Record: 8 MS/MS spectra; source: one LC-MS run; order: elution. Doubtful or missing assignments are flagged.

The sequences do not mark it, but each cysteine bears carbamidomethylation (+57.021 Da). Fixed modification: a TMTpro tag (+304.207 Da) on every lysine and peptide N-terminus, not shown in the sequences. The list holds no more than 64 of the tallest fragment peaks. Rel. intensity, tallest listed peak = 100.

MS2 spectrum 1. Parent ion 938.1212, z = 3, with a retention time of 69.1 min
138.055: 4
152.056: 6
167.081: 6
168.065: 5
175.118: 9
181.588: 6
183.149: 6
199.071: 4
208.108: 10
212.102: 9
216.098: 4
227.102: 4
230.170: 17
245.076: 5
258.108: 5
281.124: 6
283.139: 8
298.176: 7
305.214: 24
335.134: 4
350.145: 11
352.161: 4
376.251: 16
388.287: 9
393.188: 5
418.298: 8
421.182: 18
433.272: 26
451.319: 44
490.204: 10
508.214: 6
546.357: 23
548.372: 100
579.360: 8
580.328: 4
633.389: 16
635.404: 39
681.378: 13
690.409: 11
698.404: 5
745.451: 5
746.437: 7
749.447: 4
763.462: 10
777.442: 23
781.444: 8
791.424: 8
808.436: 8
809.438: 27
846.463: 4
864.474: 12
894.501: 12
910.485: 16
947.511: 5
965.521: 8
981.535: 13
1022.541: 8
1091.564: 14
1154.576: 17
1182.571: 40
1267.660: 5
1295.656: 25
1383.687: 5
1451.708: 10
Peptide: QISGSSTGCLSS(ph)PNASMQSPK (confidence 0.85) / QISGSSTGCLS(ph)SPNASMQSPK (confidence 0.15)
The doubt is over which residue is modified.
Peak identities for the leading candidate:
138.055: 4 [?]
152.056: 6 [?]
167.081: 6 [?]
168.065: 5 [?]
175.118: 9 [?]
181.588: 6 [?]
183.149: 6 [?]
199.071: 4 [?]
208.108: 10 [?]
212.102: 9 [PN internal]
216.098: 4 [QS internal]
227.102: 4 [?]
230.170: 17 [?]
245.076: 5 [?]
258.108: 5 [?]
281.124: 6 [?]
283.139: 8 [PNA internal]
298.176: 7 [?]
305.214: 24 [whole tag]
335.134: 4 [?]
350.145: 11 [?]
352.161: 4 [?]
376.251: 16 [?]
388.287: 9 [?]
393.188: 5 [?]
418.298: 8 [?]
421.182: 18 [?]
433.272: 26 [b1]
451.319: 44 [y1]
490.204: 10 [?]
508.214: 6 [?]
546.357: 23 [b2]
548.372: 100 [y2]
579.360: 8 [?]
580.328: 4 [?]
633.389: 16 [b3]
635.404: 39 [y3]
681.378: 13 [?]
690.409: 11 [b4]
698.404: 5 [?]
745.451: 5 [y4-H2O]
746.437: 7 [y4-NH3]
749.447: 4 [a5]
763.462: 10 [y4]
777.442: 23 [b5]
781.444: 8 [?]
791.424: 8 [?]
808.436: 8 [?]
809.438: 27 [?]
846.463: 4 [b6-H2O]
864.474: 12 [b6]
894.501: 12 [y5]
910.485: 16 [?]
947.511: 5 [b7-H2O]
965.521: 8 [b7]
981.535: 13 [y6]
1022.541: 8 [b8]
1091.564: 14 [?]
1154.576: 17 [a9]
1182.571: 40 [b9]
1267.660: 5 [a10]
1295.656: 25 [b10]
1383.687: 5 [?]
1451.708: 10 [b12-H3PO4]

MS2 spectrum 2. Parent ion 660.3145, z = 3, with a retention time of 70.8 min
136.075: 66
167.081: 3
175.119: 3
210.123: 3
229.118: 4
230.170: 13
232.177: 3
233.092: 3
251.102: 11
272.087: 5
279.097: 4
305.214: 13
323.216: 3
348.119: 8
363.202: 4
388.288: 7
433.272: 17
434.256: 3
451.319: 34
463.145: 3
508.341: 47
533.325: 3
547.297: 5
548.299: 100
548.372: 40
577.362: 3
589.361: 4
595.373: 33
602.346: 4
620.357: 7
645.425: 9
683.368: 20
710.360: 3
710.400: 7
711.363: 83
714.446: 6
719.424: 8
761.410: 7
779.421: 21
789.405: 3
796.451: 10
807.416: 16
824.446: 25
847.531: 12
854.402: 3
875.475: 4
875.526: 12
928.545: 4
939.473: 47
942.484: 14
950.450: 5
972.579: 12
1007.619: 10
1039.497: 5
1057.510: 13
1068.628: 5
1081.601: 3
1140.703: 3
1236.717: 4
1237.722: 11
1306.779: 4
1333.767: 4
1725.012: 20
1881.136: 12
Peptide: QDYIDYS(ph)DSGK (confidence 0.99)
Peak identities:
136.075: 66 [Y immonium]
167.081: 3 [?]
175.119: 3 [?]
210.123: 3 [?]
229.118: 4 [ID internal]
230.170: 13 [?]
232.177: 3 [?]
233.092: 3 [?]
251.102: 11 [DY-CO internal]
272.087: 5 [?]
279.097: 4 [DY internal]
305.214: 13 [whole tag]
323.216: 3 [?]
348.119: 8 [?]
363.202: 4 [?]
388.288: 7 [?]
433.272: 17 [b1]
434.256: 3 [?]
451.319: 34 [y1]
463.145: 3 [?]
508.341: 47 [y2]
533.325: 3 [?]
547.297: 5 [?]
548.299: 100 [b2]
548.372: 40 [?]
577.362: 3 [y3-H2O]
589.361: 4 [?]
595.373: 33 [y3]
602.346: 4 [?]
620.357: 7 [?]
645.425: 9 [?]
683.368: 20 [a3]
710.360: 3 [?]
710.400: 7 [y4]
711.363: 83 [b3]
714.446: 6 [?]
719.424: 8 [?]
761.410: 7 [?]
779.421: 21 [y5-H3PO4]
789.405: 3 [?]
796.451: 10 [a4]
807.416: 16 [b4-NH3]
824.446: 25 [b4]
847.531: 12 [?]
854.402: 3 [?]
875.475: 4 [?]
875.526: 12 [?]
928.545: 4 [?]
939.473: 47 [b5]
942.484: 14 [y6-H3PO4]
950.450: 5 [?]
972.579: 12 [?]
1007.619: 10 [?]
1039.497: 5 [?]
1057.510: 13 [y7-H3PO4]
1068.628: 5 [?]
1081.601: 3 [?]
1140.703: 3 [?]
1236.717: 4 [?]
1237.722: 11 [?]
1306.779: 4 [?]
1333.767: 4 [?]
1725.012: 20 [?]
1881.136: 12 [?]

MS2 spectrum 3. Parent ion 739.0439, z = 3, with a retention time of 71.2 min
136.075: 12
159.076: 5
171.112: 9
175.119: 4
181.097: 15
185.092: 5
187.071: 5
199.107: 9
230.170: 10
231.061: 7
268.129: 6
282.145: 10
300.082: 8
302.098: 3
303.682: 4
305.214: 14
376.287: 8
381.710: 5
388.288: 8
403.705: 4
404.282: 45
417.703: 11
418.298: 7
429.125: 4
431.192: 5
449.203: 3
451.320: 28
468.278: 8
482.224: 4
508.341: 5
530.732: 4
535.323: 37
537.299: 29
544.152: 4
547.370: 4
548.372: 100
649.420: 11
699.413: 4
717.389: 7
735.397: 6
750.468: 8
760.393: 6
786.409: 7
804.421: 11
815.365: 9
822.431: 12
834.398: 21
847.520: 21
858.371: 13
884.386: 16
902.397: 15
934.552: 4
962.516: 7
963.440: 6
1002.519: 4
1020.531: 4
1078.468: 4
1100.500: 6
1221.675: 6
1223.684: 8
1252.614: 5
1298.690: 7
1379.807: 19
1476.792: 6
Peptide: YS(ph)PTSPTYSPTTPK (confidence 0.98)
Peak identities:
136.075: 12 [Y immonium]
159.076: 5 [?]
171.112: 9 [?]
175.119: 4 [?]
181.097: 15 [?]
185.092: 5 [?]
187.071: 5 [?]
199.107: 9 [?]
230.170: 10 [?]
231.061: 7 [?]
268.129: 6 [?]
282.145: 10 [?]
300.082: 8 [?]
302.098: 3 [?]
303.682: 4 [?]
305.214: 14 [whole tag]
376.287: 8 [?]
381.710: 5 [?]
388.288: 8 [?]
403.705: 4 [?]
404.282: 45 [?]
417.703: 11 [?]
418.298: 7 [?]
429.125: 4 [?]
431.192: 5 [?]
449.203: 3 [SPTY internal]
451.320: 28 [y1]
468.278: 8 [b1]
482.224: 4 [?]
508.341: 5 [?]
530.732: 4 [?]
535.323: 37 [?]
537.299: 29 [b2-H3PO4]
544.152: 4 [?]
547.370: 4 [?]
548.372: 100 [y2]
649.420: 11 [y3]
699.413: 4 [?]
717.389: 7 [?]
735.397: 6 [b4-H3PO4]
750.468: 8 [y4]
760.393: 6 [?]
786.409: 7 [?]
804.421: 11 [?]
815.365: 9 [b4-H2O]
822.431: 12 [b5-H3PO4]
834.398: 21 [?]
847.520: 21 [y5]
858.371: 13 [?]
884.386: 16 [?]
902.397: 15 [b5-H2O]
934.552: 4 [y6]
962.516: 7 [?]
963.440: 6 [?]
1002.519: 4 [?]
1020.531: 4 [b7-H3PO4]
1078.468: 4 [?]
1100.500: 6 [b7-H2O]
1221.675: 6 [?]
1223.684: 8 [?]
1252.614: 5 [?]
1298.690: 7 [?]
1379.807: 19 [?]
1476.792: 6 [?]

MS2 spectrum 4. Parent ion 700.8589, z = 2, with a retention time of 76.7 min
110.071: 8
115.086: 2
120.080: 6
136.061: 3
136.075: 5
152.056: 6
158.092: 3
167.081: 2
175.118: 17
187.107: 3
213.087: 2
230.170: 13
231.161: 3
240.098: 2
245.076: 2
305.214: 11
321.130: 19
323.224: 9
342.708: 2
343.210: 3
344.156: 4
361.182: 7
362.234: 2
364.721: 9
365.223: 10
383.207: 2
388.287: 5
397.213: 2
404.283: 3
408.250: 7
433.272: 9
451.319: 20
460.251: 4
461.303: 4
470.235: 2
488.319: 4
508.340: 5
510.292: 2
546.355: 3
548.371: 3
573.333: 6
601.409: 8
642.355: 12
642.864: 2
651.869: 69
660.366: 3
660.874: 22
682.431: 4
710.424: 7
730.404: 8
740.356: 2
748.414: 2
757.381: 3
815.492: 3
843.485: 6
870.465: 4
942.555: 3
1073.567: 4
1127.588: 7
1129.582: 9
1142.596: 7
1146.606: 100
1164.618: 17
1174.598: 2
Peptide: QLDS(ph)IVGER (confidence 0.99)
Peak identities:
110.071: 8 [?]
115.086: 2 [?]
120.080: 6 [?]
136.061: 3 [?]
136.075: 5 [?]
152.056: 6 [?]
158.092: 3 [y1-NH3]
167.081: 2 [?]
175.118: 17 [y1]
187.107: 3 [?]
213.087: 2 [?]
230.170: 13 [?]
231.161: 3 [?]
240.098: 2 [?]
245.076: 2 [?]
305.214: 11 [whole tag]
321.130: 19 [?]
323.224: 9 [?]
342.708: 2 [?]
343.210: 3 [?]
344.156: 4 [y3-NH3]
361.182: 7 [y3]
362.234: 2 [?]
364.721: 9 [?]
365.223: 10 [?]
383.207: 2 [?]
388.287: 5 [?]
397.213: 2 [?]
404.283: 3 [?]
408.250: 7 [?]
433.272: 9 [b1]
451.319: 20 [?]
460.251: 4 [y4]
461.303: 4 [?]
470.235: 2 [?]
488.319: 4 [?]
508.340: 5 [?]
510.292: 2 [?]
546.355: 3 [b2]
548.371: 3 [?]
573.333: 6 [y5]
601.409: 8 [?]
642.355: 12 [y6-H3PO4]
642.864: 2 [?]
651.869: 69 [prec-H3PO4^2+]
660.366: 3 [?]
660.874: 22 [?]
682.431: 4 [?]
710.424: 7 [?]
730.404: 8 [b4-H3PO4]
740.356: 2 [?]
748.414: 2 [?]
757.381: 3 [y7-H3PO4]
815.492: 3 [?]
843.485: 6 [b5-H3PO4]
870.465: 4 [y8-H3PO4]
942.555: 3 [b6-H3PO4]
1073.567: 4 [?]
1127.588: 7 [?]
1129.582: 9 [?]
1142.596: 7 [?]
1146.606: 100 [?]
1164.618: 17 [?]
1174.598: 2 [?]

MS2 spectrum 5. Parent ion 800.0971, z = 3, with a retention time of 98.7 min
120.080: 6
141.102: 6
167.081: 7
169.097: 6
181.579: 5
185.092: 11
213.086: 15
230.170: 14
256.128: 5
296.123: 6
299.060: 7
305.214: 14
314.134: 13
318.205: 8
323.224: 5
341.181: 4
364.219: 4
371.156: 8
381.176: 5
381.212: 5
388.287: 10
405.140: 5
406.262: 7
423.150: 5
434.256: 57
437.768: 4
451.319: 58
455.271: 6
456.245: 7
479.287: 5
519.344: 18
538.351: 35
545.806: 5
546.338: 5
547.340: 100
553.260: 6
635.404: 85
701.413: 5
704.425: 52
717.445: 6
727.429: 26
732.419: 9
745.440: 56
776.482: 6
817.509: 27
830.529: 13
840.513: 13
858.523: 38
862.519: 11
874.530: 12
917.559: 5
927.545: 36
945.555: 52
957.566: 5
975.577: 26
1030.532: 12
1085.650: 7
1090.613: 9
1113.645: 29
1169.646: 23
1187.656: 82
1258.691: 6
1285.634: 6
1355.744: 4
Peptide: ELPTLSPAPDTGLS(ph)PSK (confidence 0.99)
Peak identities:
120.080: 6 [?]
141.102: 6 [PA-CO internal]
167.081: 7 [SP-H2O internal]
169.097: 6 [PA internal]
181.579: 5 [?]
185.092: 11 [SP internal]
213.086: 15 [PD internal]
230.170: 14 [?]
256.128: 5 [SPA internal]
296.123: 6 [PDT-H2O internal]
299.060: 7 [?]
305.214: 14 [whole tag]
314.134: 13 [PDT internal]
318.205: 8 [y3^2+]
323.224: 5 [?]
341.181: 4 [?]
364.219: 4 [?]
371.156: 8 [PDTG internal]
381.176: 5 [PAPD internal]
381.212: 5 [?]
388.287: 10 [?]
405.140: 5 [?]
406.262: 7 [a1]
423.150: 5 [?]
434.256: 57 [b1]
437.768: 4 [y6-H3PO4^2+]
451.319: 58 [y1]
455.271: 6 [?]
456.245: 7 [?]
479.287: 5 [?]
519.344: 18 [a2]
538.351: 35 [y2]
545.806: 5 [y8-H3PO4^2+]
546.338: 5 [?]
547.340: 100 [b2]
553.260: 6 [?]
635.404: 85 [y3]
701.413: 5 [?]
704.425: 52 [y4-H3PO4]
717.445: 6 [a4]
727.429: 26 [b4-H2O]
732.419: 9 [?]
745.440: 56 [b4]
776.482: 6 [?]
817.509: 27 [y5-H3PO4]
830.529: 13 [a5]
840.513: 13 [b5-H2O]
858.523: 38 [b5]
862.519: 11 [?]
874.530: 12 [y6-H3PO4]
917.559: 5 [a6]
927.545: 36 [b6-H2O]
945.555: 52 [b6]
957.566: 5 [?]
975.577: 26 [y7-H3PO4]
1030.532: 12 [?]
1085.650: 7 [a8]
1090.613: 9 [y8-H3PO4]
1113.645: 29 [b8]
1169.646: 23 [?]
1187.656: 82 [y9-H3PO4]
1258.691: 6 [y10-H3PO4]
1285.634: 6 [y9]
1355.744: 4 [y11-H3PO4]

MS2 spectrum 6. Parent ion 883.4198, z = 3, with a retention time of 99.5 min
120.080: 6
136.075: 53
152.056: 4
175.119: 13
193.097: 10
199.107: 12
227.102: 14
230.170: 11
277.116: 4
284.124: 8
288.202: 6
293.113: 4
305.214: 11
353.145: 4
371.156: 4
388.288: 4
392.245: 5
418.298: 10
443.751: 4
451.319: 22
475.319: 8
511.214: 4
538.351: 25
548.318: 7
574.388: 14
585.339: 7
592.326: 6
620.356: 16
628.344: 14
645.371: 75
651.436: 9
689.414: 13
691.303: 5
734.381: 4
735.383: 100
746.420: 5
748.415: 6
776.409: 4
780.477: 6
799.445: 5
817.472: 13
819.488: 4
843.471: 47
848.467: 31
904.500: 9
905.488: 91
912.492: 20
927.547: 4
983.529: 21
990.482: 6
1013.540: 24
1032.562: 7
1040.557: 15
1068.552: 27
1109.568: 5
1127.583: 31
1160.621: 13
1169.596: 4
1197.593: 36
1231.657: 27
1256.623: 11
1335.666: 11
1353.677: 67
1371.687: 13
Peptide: SDLDLGYEPEGSAS(ph)PTPPYLR (confidence 0.99)
Peak identities:
120.080: 6 [?]
136.075: 53 [Y immonium]
152.056: 4 [?]
175.119: 13 [y1]
193.097: 10 [?]
199.107: 12 [PT internal]
227.102: 14 [EP internal]
230.170: 11 [?]
277.116: 4 [?]
284.124: 8 [PEG internal]
288.202: 6 [y2]
293.113: 4 [YE internal]
305.214: 11 [whole tag]
353.145: 4 [?]
371.156: 4 [PEGS internal]
388.288: 4 [?]
392.245: 5 [b1]
418.298: 10 [?]
443.751: 4 [?]
451.319: 22 [?]
475.319: 8 [?]
511.214: 4 [?]
538.351: 25 [?]
548.318: 7 [y4]
574.388: 14 [?]
585.339: 7 [?]
592.326: 6 [?]
620.356: 16 [b3]
628.344: 14 [y5-NH3]
645.371: 75 [y5]
651.436: 9 [?]
689.414: 13 [?]
691.303: 5 [?]
734.381: 4 [?]
735.383: 100 [b4]
746.420: 5 [y6]
748.415: 6 [?]
776.409: 4 [?]
780.477: 6 [?]
799.445: 5 [?]
817.472: 13 [?]
819.488: 4 [?]
843.471: 47 [y7]
848.467: 31 [b5]
904.500: 9 [?]
905.488: 91 [b6]
912.492: 20 [y8-H3PO4]
927.547: 4 [?]
983.529: 21 [y9-H3PO4]
990.482: 6 [?]
1013.540: 24 [?]
1032.562: 7 [?]
1040.557: 15 [a7]
1068.552: 27 [b7]
1109.568: 5 [?]
1127.583: 31 [y11-H3PO4]
1160.621: 13 [?]
1169.596: 4 [a8]
1197.593: 36 [b8]
1231.657: 27 [?]
1256.623: 11 [y12-H3PO4]
1335.666: 11 [?]
1353.677: 67 [y13-H3PO4]
1371.687: 13 [?]
Another precursor seems to contribute: GIVDQSQQAYQEAFEISK/3 at m/z 883.81, with y1 451.32, b2 475.32, y2 538.35, b3 574.39, y3 651.44, b4 689.41, y4 780.48, b5 817.47, b6 904.50, y5 927.55, b7 1032.56, b8 1160.62, b9 1231.66

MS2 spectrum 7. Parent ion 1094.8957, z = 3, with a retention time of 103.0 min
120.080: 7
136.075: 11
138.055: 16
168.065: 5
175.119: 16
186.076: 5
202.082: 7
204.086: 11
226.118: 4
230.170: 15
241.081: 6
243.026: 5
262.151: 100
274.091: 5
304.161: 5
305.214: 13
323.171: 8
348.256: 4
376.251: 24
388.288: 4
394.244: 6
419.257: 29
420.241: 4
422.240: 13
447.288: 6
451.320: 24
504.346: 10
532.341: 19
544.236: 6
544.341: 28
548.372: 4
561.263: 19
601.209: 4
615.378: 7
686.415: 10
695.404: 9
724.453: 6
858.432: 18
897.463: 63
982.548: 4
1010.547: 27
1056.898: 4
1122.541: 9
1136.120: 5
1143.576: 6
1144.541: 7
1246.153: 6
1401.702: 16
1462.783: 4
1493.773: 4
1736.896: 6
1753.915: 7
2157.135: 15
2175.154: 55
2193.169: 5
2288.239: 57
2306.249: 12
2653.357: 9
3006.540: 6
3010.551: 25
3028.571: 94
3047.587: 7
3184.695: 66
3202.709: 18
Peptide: NIYSDIPPQVPVRPIS(ph)YTPSIPSDSR (confidence 0.80) / NIYSDIPPQVPVRPISYT(ph)PSIPSDSR (confidence 0.05)
The doubt is over which residue is modified.
Peak identities for the leading candidate:
120.080: 7 [?]
136.075: 11 [Y immonium]
138.055: 16 [?]
168.065: 5 [?]
175.119: 16 [y1]
186.076: 5 [?]
202.082: 7 [?]
204.086: 11 [?]
226.118: 4 [PQ internal]
230.170: 15 [?]
241.081: 6 [?]
243.026: 5 [?]
262.151: 100 [y2]
274.091: 5 [?]
304.161: 5 [?]
305.214: 13 [whole tag]
323.171: 8 [PPQ internal]
348.256: 4 [?]
376.251: 24 [?]
388.288: 4 [?]
394.244: 6 [?]
419.257: 29 [b1]
420.241: 4 [?]
422.240: 13 [PPQV internal]
447.288: 6 [?]
451.320: 24 [?]
504.346: 10 [a2]
532.341: 19 [b2]
544.236: 6 [y5-NH3]
544.341: 28 [?]
548.372: 4 [?]
561.263: 19 [y5]
601.209: 4 [?]
615.378: 7 [?]
686.415: 10 [?]
695.404: 9 [b3]
724.453: 6 [?]
858.432: 18 [y8]
897.463: 63 [b5]
982.548: 4 [a6]
1010.547: 27 [b6]
1056.898: 4 [?]
1122.541: 9 [y10]
1136.120: 5 [?]
1143.576: 6 [?]
1144.541: 7 [?]
1246.153: 6 [?]
1401.702: 16 [y13-H3PO4]
1462.783: 4 [?]
1493.773: 4 [?]
1736.896: 6 [?]
1753.915: 7 [y16-H3PO4]
2157.135: 15 [?]
2175.154: 55 [y20-H3PO4]
2193.169: 5 [?]
2288.239: 57 [y21-H3PO4]
2306.249: 12 [?]
2653.357: 9 [y24-H3PO4]
3006.540: 6 [?]
3010.551: 25 [?]
3028.571: 94 [?]
3047.587: 7 [?]
3184.695: 66 [?]
3202.709: 18 [?]

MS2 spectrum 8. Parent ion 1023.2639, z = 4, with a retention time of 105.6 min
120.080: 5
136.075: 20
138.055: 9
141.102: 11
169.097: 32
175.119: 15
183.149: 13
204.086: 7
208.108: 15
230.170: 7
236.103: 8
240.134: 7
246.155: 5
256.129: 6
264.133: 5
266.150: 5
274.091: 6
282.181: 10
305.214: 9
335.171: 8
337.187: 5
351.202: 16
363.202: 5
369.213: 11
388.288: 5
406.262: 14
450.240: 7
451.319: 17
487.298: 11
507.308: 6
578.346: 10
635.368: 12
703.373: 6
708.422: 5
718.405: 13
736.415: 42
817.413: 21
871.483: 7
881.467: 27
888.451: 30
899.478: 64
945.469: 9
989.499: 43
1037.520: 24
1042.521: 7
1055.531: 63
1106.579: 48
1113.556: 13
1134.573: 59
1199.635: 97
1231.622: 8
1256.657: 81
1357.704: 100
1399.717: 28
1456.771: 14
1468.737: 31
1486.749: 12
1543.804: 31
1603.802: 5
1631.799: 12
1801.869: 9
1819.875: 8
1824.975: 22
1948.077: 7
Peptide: TTAGTYSS(ph)PPPASYSTLQAPALSVTGPITANSEQIAR (confidence 0.75) / TTAGTYS(ph)SPPPASYSTLQAPALSVTGPITANSEQIAR (confidence 0.20)
The doubt is over which residue is modified.
Peak identities for the leading candidate:
120.080: 5 [?]
136.075: 20 [Y immonium]
138.055: 9 [?]
141.102: 11 [PA-CO internal]
169.097: 32 [PA internal]
175.119: 15 [y1]
183.149: 13 [?]
204.086: 7 [?]
208.108: 15 [?]
230.170: 7 [?]
236.103: 8 [?]
240.134: 7 [APA internal]
246.155: 5 [y2]
256.129: 6 [PAS internal]
264.133: 5 [?]
266.150: 5 [PPA internal]
274.091: 6 [?]
282.181: 10 [PAL internal]
305.214: 9 [whole tag]
335.171: 8 [?]
337.187: 5 [?]
351.202: 16 [?]
363.202: 5 [PPPA internal]
369.213: 11 [PALS internal]
388.288: 5 [?]
406.262: 14 [b1]
450.240: 7 [?]
451.319: 17 [?]
487.298: 11 [y4]
507.308: 6 [b2]
578.346: 10 [b3]
635.368: 12 [b4]
703.373: 6 [y6]
708.422: 5 [a5]
718.405: 13 [b5-H2O]
736.415: 42 [b5]
817.413: 21 [y7]
871.483: 7 [a6]
881.467: 27 [b6-H2O]
888.451: 30 [y8]
899.478: 64 [b6]
945.469: 9 [?]
989.499: 43 [y9]
1037.520: 24 [?]
1042.521: 7 [?]
1055.531: 63 [b8-H3PO4]
1106.579: 48 [?]
1113.556: 13 [?]
1134.573: 59 [?]
1199.635: 97 [y11]
1231.622: 8 [?]
1256.657: 81 [y12]
1357.704: 100 [y13]
1399.717: 28 [?]
1456.771: 14 [y14]
1468.737: 31 [?]
1486.749: 12 [?]
1543.804: 31 [y15]
1603.802: 5 [?]
1631.799: 12 [?]
1801.869: 9 [?]
1819.875: 8 [?]
1824.975: 22 [y18]
1948.077: 7 [?]

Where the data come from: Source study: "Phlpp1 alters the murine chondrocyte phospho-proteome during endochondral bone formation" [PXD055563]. The sample analysed here came from Mus musculus. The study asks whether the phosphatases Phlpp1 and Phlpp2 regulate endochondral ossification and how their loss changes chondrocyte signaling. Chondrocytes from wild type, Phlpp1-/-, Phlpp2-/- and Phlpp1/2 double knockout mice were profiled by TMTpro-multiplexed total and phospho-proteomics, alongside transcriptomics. Enzymatic digestion was performed using trypsin. Instrument | Orbitrap Fusion Lumos.